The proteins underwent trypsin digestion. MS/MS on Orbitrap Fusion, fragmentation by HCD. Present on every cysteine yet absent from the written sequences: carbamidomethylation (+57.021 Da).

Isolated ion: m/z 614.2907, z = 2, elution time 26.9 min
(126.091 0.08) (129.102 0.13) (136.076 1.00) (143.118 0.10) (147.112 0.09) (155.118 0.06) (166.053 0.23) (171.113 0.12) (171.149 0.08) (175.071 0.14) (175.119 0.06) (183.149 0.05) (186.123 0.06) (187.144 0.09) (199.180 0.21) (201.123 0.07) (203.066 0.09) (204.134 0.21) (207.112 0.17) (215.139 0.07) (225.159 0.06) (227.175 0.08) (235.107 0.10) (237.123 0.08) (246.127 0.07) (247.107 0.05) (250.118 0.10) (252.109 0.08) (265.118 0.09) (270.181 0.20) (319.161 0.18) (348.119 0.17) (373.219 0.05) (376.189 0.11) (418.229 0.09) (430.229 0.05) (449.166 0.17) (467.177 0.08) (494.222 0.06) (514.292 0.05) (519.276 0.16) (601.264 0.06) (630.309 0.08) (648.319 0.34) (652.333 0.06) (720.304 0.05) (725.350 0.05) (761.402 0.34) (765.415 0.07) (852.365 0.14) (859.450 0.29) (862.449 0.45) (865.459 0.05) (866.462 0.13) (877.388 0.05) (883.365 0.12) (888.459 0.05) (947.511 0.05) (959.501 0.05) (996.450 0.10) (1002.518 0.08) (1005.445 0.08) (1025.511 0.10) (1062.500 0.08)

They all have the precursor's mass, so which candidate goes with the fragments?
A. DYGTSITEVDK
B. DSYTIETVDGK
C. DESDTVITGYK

B; DSYTIETVDGK. A count of matched b and y ions gives 1 for A, 11 for B and 1 for C.

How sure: near certain
Fragment matches: {"129.102": "y1-H2O", "136.076": "Imm-Y", "147.112": "y1", "175.071": "a2", "186.123": "y2-H2O", "187.144": "int. TI-CO", "201.123": "int. TV", "203.066": "b2", "204.134": "y2", "215.139": "int. TI", "237.123": "int. YT-CO", "247.107": "int. YT-H2O", "265.118": "int. YT", "319.161": "y3", "348.119": "b3-H2O", "418.229": "y4", "449.166": "b4-H2O", "467.177": "b4", "519.276": "y5", "630.309": "y6-H2O", "648.319": "y6", "761.402": "y7", "862.449": "y8", "1025.511": "y9"}